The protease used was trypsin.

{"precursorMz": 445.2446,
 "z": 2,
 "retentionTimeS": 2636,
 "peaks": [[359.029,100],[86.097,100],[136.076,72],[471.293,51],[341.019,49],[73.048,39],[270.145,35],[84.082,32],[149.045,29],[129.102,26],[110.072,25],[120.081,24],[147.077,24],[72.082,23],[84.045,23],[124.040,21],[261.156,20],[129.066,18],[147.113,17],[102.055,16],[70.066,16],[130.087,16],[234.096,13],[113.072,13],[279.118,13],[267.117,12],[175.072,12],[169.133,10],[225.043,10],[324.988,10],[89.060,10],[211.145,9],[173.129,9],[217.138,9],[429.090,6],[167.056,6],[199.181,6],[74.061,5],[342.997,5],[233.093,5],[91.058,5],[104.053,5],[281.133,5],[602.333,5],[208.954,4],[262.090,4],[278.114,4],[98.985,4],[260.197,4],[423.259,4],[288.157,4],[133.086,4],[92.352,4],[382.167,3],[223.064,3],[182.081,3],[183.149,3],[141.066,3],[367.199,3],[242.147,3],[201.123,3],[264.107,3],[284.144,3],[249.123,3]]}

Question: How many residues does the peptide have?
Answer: Length: 8 residues.

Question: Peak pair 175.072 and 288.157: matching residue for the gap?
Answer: The gap equals 113.085 and corresponds to leucine or isoleucine (L/I), which has a residue mass of 113.084.

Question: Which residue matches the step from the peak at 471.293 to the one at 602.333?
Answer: The interval measures 131.040 and matches methionine (M), residue mass 131.040.

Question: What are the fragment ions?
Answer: y1 147.113 | y2 261.156 | y4 471.293 | y5 602.333 | b2 175.072 | b3 288.157 | y1-H2O 129.102 | y1-NH3 130.087 | b3-H2O 270.145 | a2 147.077 | immonium P 70.066 | immonium K-NH3 84.082 | immonium L/I 86.097 | immonium M 104.053

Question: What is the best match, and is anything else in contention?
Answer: SSLMPLNK, probability 0.95

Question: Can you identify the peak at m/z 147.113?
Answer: mz=147.113; ion=y1; description=the last residue (K), charge 1+

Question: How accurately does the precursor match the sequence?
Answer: A theoretical m/z of 445.2442 puts the error at +0.9 ppm.

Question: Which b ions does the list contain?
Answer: b2 and b3.